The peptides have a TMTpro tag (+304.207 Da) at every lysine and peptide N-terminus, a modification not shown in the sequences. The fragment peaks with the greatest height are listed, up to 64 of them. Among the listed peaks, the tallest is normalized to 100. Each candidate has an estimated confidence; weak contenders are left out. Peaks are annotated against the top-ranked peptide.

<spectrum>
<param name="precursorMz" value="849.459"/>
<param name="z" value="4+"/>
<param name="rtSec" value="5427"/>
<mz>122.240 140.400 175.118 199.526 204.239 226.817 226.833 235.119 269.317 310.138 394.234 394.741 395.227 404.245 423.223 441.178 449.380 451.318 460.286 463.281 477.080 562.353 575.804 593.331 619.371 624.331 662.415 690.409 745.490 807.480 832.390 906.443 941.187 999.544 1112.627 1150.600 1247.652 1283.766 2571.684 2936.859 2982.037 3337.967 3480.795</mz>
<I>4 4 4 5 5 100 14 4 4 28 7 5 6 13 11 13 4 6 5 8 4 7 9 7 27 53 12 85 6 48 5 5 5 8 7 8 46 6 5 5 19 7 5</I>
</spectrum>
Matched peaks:
175.118	y1 +R
460.286	y4 +ITA
807.480	y7 +PHI
404.245	y7^2
1150.600	y10 +PMD
575.804	y10^2
1247.652	y11 +P
624.331	y11^2
463.281	b2 +AS
562.353	b3 +V
619.371	b4 +G
690.409	b5 +A
999.544	b8 +PPD
1112.627	b9 +I
662.415	a5
235.119	int(PH)
310.138	int(PPD)
423.223	int(PPDI)
441.178	int(PPMD)
593.331	int(PPDILG)
Match: ASVGAPPDILGPLGQNWGLPPMDPHIITAR
Probability correct: 0.90
Theoretical neutral mass: 3393.8192 Da
Share of listed intensity explained: 63%
Bonds covered: 11 of 29
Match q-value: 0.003
Measured neutral mass: 3393.807 Da

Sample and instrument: The protease here was trypsin. Instrument of acquisition: Orbitrap Fusion Lumos.